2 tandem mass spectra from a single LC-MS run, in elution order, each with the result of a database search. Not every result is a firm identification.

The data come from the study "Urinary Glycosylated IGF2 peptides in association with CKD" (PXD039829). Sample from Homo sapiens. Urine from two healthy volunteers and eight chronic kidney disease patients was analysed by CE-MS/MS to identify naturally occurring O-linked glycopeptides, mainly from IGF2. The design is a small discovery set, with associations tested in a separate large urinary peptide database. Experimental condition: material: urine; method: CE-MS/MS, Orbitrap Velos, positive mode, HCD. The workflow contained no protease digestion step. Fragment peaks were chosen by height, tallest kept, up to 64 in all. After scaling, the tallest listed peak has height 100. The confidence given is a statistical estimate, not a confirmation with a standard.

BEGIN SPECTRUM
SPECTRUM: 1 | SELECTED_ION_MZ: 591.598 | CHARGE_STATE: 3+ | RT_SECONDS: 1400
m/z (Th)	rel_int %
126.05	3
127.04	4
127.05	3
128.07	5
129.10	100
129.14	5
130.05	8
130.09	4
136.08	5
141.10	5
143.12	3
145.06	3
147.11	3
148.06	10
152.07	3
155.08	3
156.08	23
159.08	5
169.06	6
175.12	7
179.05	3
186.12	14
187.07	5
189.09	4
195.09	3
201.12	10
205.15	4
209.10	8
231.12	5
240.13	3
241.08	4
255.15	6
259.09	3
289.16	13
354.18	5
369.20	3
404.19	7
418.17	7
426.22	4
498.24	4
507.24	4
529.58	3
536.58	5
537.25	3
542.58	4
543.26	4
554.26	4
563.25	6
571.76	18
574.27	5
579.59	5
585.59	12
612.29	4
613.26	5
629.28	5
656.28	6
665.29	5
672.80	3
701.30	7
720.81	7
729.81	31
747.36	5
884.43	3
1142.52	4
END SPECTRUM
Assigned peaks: {"y1+": 148.06, "y6+": 747.36, "y7+": 884.43, "y10++": 543.26, "y11+": 1142.52, "y11++": 571.76, "y12++": 629.28, "y13++": 672.80, "y14++": 701.30, "y15++": 729.81, "y16+++": 529.58, "b2+": 187.07, "y1-H2O+": 130.05, "y2-H2O+": 259.09, "y11-NH3++": 563.25, "y15-H2O++": 720.81, "b2-H2O+": 169.06, "b4-H2O+": 354.18, "b6-H2O+": 498.24, "b7-H2O+": 613.26, "a2+": 159.08, "parent-H2O+++": 585.59}
Peptide call: EGKGGSDGGGSHRKEGEE [secure]
Modifications: none; Intensity explained: 33%; Bond coverage: 10 of 17; Residues whose order the peaks leave open: E1-G2, G9-S11, R13-E17

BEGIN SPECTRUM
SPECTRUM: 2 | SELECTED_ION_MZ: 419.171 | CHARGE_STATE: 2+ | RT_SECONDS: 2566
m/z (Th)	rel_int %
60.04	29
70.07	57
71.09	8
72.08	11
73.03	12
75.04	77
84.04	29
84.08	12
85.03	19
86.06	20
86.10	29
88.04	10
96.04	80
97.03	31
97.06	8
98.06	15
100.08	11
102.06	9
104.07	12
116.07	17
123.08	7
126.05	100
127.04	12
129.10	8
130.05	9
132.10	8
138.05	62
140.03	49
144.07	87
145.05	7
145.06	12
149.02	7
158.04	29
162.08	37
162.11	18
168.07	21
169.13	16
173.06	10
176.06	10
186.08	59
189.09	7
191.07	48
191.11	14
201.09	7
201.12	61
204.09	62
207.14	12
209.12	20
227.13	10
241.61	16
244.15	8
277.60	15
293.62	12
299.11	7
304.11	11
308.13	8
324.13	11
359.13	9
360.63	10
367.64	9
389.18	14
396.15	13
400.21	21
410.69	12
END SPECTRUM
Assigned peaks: no ion series assigned
Peptide call: unassigned